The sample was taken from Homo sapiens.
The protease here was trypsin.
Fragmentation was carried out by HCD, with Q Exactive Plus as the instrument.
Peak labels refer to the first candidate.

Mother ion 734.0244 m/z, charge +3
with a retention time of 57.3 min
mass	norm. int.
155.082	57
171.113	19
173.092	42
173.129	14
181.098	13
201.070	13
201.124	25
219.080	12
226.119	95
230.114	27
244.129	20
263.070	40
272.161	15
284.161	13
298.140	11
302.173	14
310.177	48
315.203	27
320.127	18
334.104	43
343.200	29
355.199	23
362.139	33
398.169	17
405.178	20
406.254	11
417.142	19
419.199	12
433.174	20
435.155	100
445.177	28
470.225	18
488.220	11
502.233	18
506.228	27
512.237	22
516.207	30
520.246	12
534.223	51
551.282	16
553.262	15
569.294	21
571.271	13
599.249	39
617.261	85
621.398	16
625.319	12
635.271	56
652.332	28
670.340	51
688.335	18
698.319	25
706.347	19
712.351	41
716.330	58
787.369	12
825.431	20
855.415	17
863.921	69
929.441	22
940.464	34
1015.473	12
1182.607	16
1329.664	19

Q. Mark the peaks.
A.
310.18,y2
512.24,y4
625.32,y5
712.35,y6
825.43,y7
940.46,y8
1182.61,y9
1329.66,y10
863.92,y14²⁺
929.44,y15²⁺
173.09,b2
244.13,b3
343.20,b4
855.42,y14-NH3²⁺
155.08,b2-H2O
226.12,b3-H2O
315.20,a4
272.16,internal TAV
398.17,internal PDGQ
787.37,internal PDGQFK(gg)

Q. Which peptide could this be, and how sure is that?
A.
1) ATAVMPDGQFK(gg)DISLSDYK, high

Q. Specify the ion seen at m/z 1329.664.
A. Ion y10 is the peak at m/z 1329.664: the last 10 residues (FKDISLSDYK), charge 1+.